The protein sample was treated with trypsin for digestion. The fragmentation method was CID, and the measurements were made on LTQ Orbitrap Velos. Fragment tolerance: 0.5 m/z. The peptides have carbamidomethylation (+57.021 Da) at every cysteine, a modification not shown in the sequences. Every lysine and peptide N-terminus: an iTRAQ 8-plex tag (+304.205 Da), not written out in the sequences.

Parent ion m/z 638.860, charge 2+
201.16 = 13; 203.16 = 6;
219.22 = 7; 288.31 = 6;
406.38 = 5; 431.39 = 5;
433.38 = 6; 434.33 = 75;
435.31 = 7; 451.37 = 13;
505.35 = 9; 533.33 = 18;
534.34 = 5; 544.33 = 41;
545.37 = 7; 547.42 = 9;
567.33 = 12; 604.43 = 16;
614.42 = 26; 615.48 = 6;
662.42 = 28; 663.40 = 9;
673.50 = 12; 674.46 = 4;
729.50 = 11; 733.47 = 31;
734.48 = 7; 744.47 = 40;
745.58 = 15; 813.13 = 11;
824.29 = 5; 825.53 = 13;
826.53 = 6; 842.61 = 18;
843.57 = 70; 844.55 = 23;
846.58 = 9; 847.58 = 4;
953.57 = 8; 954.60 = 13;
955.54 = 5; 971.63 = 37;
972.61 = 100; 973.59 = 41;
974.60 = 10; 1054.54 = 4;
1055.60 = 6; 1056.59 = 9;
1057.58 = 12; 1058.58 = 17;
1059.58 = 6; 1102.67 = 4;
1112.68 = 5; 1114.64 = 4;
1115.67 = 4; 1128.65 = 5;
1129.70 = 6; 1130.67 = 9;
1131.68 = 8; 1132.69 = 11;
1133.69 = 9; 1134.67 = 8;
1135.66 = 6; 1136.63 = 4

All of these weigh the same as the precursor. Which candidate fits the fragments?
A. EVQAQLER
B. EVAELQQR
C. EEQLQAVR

B, EVAELQQR. b and y ions matched in the spectrum: 7 for A, 12 for B and 3 for C.

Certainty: almost certain, 99%
Fragment matches: a(1)+ at 406.38, y(3)+ at 431.39, b(1)+ at 434.33, b(1)+ isotope at 435.31, a(2)+ at 505.35, b(2)+ at 533.33, b(2)+ isotope at 534.34, y(4)+ at 544.33, y(4)+ isotope at 545.37, b(3)+ at 604.43, y(5)+ at 673.50, y(5)+ isotope at 674.46, b(4)+ at 733.47, b(4)+ isotope at 734.48, y(6)+ at 744.47, y(6)+ isotope at 745.58, y(7)-H2O+ at 825.53, y(7)+ at 843.57, y(7)+ isotope at 844.55, b(5)+ at 846.58, b(5)+ isotope at 847.58, b(7)+ at 1102.67